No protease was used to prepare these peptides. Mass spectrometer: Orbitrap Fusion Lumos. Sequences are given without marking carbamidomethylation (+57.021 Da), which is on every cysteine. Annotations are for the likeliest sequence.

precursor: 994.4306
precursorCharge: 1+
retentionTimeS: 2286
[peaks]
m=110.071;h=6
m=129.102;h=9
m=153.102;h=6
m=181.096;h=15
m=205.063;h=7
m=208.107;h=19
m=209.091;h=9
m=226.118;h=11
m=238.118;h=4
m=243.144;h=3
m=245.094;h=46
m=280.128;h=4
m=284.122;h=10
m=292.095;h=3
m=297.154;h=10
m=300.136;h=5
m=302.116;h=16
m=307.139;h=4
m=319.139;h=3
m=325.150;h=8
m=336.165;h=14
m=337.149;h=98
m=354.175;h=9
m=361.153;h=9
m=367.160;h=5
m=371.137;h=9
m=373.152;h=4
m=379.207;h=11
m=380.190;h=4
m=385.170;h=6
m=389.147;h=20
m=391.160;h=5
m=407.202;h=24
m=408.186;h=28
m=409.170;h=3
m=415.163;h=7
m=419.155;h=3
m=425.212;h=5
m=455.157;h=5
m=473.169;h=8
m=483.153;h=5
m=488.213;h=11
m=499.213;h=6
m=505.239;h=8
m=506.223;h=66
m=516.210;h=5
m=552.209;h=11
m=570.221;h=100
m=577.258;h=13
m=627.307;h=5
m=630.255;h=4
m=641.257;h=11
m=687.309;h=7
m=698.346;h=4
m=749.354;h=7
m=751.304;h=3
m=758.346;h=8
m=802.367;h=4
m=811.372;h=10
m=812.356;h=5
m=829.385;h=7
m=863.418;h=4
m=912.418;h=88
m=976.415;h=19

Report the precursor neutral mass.
Using (m/z − 1.00728) × 1, the mass is 993.423 Da.

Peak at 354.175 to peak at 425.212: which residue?
Between the peaks lies a gap of 71.037, matching alanine (A), for which the residue mass is 71.037.

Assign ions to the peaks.
570.22 y5, 506.22 y5-64, 408.19 b4-17, 407.20 b4-18, 389.15 internal PM[Oxidation]GS, 976.42 precursor-18, 302.12 internal PM[Oxidation]G, 577.26 y6-64, 226.12 b2, 552.21 y5-18, 641.26 y6, 297.15 internal PQA, 354.18 b3, 505.24 b5-17, 473.17 y4, 749.35 b8-64, 425.21 b4, 455.16 y4-18, 802.37 y8-64, 373.15 internal APM[Oxidation]G, 751.30 y7-18, 292.10 internal M[Oxidation]GS, 409.17 y4-64

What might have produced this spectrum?
1) QPQAPM[Oxidation]GSY	99%